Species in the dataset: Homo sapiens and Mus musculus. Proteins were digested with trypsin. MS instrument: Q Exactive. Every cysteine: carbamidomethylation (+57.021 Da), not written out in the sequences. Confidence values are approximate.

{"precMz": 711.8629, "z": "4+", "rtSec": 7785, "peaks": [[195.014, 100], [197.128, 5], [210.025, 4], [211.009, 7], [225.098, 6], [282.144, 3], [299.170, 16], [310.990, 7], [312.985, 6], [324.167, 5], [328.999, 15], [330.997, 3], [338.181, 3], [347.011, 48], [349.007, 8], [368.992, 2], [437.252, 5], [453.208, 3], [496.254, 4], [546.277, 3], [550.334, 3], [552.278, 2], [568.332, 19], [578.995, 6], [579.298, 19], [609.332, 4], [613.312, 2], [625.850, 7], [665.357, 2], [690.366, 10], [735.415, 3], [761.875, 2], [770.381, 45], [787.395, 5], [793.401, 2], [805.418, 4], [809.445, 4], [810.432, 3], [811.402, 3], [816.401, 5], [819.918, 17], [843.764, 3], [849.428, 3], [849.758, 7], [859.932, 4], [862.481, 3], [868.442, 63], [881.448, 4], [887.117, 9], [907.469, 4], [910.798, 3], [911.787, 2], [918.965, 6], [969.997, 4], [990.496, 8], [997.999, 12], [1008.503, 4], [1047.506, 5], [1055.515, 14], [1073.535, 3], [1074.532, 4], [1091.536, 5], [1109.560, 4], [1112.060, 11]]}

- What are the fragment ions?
  y4: 496.254
y5: 609.332
y7: 809.445
y10 2+: 568.332
y11 2+: 625.850
y12 2+: 690.366
y13 2+: 770.381
y14 2+: 819.918
y15 2+: 868.442
y15 3+: 579.298
y16 2+: 918.965
y18 2+: 997.999
y19 2+: 1055.515
y20 2+: 1112.060
y21 3+: 787.395
y22 3+: 816.401
y23 3+: 849.428
y24 3+: 887.117
y25 3+: 910.798
b3: 299.170
b7: 735.415
b9: 907.469
b10: 1008.503
b11: 1109.560
y13-NH3 2+: 761.875
y14-NH3 2+: 811.402
y15-NH3 2+: 859.932
b3-NH3: 282.144
b10-H2O: 990.496
b11-H2O: 1091.536
b11-H2O 2+: 546.277
int PV: 197.128
int SH: 225.098
int VSH: 324.167
int SHL: 338.181
int LVSH: 437.252
int SHLD: 453.208
y23 3+ isotope: 849.758

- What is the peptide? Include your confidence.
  {"NALVSHLDGTTPVCEDIGRSLLTYGR": 0.99}

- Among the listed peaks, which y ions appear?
  y4, y5, y7, y10, y11, y12, y13, y14, y15, y16, y18, y19, y20, y21, y22, y23, y24 and y25.

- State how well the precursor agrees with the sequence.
  The theoretical value, m/z 711.8632, yields a relative error of -0.4 ppm.

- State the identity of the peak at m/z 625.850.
  The signal at m/z 625.850 is annotated y11 2+: the last 11 residues (DIGRSLLTYGR), charge 2+.